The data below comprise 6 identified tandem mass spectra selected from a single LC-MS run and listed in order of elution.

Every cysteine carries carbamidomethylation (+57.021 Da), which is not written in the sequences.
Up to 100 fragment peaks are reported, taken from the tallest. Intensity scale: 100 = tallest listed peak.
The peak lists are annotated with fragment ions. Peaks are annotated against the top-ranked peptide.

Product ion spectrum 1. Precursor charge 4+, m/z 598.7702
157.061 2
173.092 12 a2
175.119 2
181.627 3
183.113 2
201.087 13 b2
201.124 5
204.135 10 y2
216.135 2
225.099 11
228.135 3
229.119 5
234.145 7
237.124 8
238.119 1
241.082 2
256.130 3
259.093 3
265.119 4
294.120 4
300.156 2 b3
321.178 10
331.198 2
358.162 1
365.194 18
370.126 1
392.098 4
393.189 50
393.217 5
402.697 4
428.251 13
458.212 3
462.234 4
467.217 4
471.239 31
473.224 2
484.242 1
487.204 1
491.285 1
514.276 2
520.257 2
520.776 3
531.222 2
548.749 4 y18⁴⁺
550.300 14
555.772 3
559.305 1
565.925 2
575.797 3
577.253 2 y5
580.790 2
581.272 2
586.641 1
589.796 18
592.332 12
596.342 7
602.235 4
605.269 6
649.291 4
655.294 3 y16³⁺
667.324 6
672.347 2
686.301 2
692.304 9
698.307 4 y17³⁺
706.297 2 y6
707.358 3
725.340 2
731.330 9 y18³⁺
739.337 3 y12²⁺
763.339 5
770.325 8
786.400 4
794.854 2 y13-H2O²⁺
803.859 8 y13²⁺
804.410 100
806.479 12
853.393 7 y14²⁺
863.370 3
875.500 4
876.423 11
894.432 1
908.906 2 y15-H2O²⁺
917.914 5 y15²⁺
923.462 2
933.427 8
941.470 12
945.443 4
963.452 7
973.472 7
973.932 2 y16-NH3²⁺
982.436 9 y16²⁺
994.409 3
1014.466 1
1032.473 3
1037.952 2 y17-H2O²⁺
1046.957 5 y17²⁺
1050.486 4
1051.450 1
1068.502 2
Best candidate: AEVEEEVEEQKEEKEEEDGK (confidence 99%)
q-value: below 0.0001
From protein: High-mobility group nucleosome binding domain 5 (Hmgn5, G3I1P6)
Location: 204-223

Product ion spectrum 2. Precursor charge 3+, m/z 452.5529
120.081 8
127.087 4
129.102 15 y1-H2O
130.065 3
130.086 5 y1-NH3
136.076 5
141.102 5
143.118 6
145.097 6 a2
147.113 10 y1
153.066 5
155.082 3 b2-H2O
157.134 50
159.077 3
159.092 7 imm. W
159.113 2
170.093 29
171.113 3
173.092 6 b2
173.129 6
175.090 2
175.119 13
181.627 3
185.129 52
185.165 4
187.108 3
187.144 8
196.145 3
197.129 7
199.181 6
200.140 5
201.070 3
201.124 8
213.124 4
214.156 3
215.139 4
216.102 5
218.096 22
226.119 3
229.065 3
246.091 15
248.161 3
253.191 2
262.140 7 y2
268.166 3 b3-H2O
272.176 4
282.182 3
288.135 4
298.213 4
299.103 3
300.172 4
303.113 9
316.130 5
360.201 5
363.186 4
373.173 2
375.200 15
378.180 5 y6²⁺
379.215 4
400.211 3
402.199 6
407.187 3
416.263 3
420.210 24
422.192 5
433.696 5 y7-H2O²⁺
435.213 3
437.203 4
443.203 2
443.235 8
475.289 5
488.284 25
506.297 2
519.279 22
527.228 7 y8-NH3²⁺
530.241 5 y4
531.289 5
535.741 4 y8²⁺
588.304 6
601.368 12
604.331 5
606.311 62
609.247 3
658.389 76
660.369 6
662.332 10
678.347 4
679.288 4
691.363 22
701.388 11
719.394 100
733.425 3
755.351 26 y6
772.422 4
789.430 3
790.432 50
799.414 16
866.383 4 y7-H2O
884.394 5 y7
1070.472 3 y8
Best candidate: ATIWEPQHMDK (confidence 90%)
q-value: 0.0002
From protein: Protein EFR3 homolog A (LOC103158858, A0A9J7K9S2)
Location: 197-207
Apparently also in the isolation window: LALSVGTDK [z=2] - b2 185.129, b3 298.213, y3 363.186, y4 420.210, y5 519.279, y6 606.311, y7 719.394, y8 790.432

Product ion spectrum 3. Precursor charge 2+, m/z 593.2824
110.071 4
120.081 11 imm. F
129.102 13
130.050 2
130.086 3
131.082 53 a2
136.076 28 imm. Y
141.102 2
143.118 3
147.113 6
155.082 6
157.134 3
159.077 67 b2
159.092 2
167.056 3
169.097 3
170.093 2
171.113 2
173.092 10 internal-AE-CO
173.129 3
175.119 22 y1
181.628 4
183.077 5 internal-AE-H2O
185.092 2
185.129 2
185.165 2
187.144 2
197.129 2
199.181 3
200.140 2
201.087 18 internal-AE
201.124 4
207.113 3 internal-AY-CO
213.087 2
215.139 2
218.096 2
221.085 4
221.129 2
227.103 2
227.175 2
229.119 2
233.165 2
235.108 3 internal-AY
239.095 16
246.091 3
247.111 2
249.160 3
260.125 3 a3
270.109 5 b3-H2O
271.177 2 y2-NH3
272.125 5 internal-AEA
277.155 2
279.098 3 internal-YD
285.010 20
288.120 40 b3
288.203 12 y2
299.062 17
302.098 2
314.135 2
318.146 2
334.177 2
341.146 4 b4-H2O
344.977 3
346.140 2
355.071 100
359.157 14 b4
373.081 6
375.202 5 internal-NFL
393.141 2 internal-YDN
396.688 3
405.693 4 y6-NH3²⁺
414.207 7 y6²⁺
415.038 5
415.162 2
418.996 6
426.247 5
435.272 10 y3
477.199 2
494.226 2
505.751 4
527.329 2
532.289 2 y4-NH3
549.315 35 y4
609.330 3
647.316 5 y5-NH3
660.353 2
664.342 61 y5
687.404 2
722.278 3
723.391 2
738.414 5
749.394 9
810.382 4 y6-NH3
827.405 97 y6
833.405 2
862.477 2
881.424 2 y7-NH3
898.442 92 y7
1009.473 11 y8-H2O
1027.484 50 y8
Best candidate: SAEAYDNFLR (confidence 99%)
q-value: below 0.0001
From protein: Paired amphipathic helix protein Sin3a (Sin3a, G3H0F0)
Location: 477-486

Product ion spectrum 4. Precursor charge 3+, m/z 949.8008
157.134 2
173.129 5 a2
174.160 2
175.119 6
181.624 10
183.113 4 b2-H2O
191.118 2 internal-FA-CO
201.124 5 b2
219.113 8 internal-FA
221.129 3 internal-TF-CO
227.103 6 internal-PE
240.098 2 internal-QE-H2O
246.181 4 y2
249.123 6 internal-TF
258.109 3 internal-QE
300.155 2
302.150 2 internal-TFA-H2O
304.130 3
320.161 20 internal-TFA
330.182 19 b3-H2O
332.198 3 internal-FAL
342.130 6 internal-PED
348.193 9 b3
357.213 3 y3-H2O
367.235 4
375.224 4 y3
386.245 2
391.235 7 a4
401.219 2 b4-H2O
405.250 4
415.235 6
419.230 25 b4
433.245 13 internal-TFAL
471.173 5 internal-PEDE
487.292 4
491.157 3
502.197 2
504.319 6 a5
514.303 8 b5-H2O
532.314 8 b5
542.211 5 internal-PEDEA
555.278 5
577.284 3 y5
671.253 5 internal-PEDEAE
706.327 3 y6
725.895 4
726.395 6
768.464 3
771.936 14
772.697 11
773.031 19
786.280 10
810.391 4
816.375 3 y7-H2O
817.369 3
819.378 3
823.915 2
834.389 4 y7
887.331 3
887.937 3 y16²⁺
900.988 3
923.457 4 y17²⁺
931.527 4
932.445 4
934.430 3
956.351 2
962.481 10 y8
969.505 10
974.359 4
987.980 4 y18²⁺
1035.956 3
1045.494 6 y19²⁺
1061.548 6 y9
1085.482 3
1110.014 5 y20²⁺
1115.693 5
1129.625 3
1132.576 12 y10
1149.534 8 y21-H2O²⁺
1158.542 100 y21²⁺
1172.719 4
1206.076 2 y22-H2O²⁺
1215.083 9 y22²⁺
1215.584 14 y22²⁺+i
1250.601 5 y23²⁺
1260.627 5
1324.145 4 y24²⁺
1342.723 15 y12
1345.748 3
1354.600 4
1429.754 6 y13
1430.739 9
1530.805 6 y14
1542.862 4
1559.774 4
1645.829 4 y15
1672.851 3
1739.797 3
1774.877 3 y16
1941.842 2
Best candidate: VTFALPEDEAEDTSPLAVKQESDEVK (confidence 99%)
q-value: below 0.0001

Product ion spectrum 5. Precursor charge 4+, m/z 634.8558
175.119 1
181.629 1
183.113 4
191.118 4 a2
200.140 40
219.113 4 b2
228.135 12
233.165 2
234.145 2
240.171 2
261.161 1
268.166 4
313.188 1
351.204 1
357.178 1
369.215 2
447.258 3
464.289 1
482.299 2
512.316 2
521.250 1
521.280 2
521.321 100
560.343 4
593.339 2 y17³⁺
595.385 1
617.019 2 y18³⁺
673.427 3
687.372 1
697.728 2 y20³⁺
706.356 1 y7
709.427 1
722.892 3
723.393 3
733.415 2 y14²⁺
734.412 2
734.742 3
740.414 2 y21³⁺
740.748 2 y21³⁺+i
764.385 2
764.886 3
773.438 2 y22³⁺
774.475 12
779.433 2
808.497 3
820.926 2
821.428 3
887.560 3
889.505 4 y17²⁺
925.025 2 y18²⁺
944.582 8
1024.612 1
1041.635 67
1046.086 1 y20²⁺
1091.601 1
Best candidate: AFVQELAPSKPLVLSLHGWTGTGK (confidence 90%)
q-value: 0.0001
From protein: Torsin (Tor2a, A0A8C2LZX5)
Location: 76-99
Apparently also in the isolation window: NIPGITLLNVSK [z=2] - b2 228.135, y2 234.145, y4 447.258, y5 560.343, y6 673.427, b7 709.427, y7 774.475, y8 887.560, y9 944.582, y10 1041.635

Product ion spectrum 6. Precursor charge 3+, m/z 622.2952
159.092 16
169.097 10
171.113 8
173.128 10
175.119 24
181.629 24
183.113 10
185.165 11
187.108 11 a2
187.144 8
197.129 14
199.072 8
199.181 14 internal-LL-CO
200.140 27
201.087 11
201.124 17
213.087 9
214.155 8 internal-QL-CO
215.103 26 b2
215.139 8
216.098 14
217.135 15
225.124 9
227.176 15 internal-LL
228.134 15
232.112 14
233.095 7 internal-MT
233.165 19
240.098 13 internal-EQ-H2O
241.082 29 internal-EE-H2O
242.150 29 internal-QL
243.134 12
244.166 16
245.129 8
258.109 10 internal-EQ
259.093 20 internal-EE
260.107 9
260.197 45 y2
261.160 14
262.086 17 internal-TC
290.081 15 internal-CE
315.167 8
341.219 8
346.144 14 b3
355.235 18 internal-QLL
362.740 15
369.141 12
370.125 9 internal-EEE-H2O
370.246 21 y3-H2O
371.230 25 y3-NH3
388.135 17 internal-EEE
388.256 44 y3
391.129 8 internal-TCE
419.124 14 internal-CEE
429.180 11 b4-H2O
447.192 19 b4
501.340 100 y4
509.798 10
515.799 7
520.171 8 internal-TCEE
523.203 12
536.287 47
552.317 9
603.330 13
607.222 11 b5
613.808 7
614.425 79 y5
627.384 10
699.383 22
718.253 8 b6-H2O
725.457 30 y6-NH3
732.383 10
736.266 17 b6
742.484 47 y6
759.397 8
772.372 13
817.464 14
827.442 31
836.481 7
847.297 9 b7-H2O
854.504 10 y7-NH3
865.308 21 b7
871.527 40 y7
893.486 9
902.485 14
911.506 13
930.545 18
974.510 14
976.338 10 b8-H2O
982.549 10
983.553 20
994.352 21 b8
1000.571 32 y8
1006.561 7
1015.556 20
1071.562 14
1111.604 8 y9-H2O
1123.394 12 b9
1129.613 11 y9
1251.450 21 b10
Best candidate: VDMTCEEEEQLLQLK (confidence 99%)
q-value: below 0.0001
From protein: peptidylprolyl isomerase (Fkbp8, G3H495)
Location: 250-264

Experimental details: Sample from Cricetulus griseus. Digestion: trypsin. Recorded with HCD fragmentation (instrument: Orbitrap Eclipse).